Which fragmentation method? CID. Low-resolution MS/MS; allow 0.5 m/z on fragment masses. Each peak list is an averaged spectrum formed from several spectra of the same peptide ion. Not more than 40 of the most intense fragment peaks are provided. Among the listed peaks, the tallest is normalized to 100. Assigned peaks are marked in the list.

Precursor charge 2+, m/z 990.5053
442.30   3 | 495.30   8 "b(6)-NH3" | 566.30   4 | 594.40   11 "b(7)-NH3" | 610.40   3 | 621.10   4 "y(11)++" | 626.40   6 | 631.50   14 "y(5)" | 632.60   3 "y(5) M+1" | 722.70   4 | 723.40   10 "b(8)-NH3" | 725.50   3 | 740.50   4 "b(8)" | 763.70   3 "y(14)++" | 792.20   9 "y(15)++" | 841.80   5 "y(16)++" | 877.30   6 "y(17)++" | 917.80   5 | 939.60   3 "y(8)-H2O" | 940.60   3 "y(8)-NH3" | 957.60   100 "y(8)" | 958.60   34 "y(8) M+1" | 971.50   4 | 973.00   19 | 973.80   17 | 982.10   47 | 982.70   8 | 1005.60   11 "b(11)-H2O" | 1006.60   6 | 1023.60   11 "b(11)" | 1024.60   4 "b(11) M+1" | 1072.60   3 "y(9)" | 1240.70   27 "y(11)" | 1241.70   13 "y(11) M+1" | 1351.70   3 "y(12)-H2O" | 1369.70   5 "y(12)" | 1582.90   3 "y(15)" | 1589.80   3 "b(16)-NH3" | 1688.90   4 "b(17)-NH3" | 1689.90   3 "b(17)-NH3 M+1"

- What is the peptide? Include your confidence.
  QVAVGGVEPADPNDKEVQK 0.99